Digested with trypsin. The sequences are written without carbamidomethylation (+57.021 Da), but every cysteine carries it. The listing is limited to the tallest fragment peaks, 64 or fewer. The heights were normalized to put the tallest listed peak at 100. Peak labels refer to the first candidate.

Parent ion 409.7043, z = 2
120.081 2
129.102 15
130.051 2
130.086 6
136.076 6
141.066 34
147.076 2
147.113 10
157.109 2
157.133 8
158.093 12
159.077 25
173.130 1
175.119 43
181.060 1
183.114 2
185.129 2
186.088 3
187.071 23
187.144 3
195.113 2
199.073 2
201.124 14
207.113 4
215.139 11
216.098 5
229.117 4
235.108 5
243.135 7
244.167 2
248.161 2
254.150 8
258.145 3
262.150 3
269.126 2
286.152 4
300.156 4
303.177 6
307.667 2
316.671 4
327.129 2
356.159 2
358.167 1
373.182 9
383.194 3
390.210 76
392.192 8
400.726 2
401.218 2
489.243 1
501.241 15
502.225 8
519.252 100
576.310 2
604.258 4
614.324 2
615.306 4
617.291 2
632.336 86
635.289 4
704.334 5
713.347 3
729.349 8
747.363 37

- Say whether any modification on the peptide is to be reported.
  No reportable modification.

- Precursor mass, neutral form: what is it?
  In daltons, 817.394, from (m/z − 1.00728) × 2.

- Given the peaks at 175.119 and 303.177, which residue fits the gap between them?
  The residue mass of glutamine (Q) is 128.059, which matches the gap of 128.058.

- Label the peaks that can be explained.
  y(1): 175.119
y(2): 303.177
y(3): 390.210
y(4): 519.252
y(5): 632.336
y(5)++: 316.671
y(6): 747.363
b(2): 187.071
b(3): 300.156
y(1)-H2O: 157.109
y(1)-NH3: 158.093
y(2)-NH3: 286.152
y(3)-NH3: 373.182
y(4)-H2O: 501.241
y(4)-NH3: 502.225
y(5)-H2O: 614.324
y(5)-NH3: 615.306
y(5)-H2O++: 307.667
y(6)-H2O: 729.349
a(2): 159.077
internal-DL-CO: 201.124
internal-LE-CO: 215.139
internal-SQ: 216.098
internal-DL: 229.117
internal-LE: 243.135

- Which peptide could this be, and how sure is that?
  {"ADLESQR": 0.99}

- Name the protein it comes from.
  Ras-related protein R-Ras (RRAS, P10301), residues 144 to 150.

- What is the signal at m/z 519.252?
  That's y(4) at m/z 519.252, in other words the last 4 residues (ESQR), charge 1+.

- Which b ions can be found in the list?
  b2 and b3.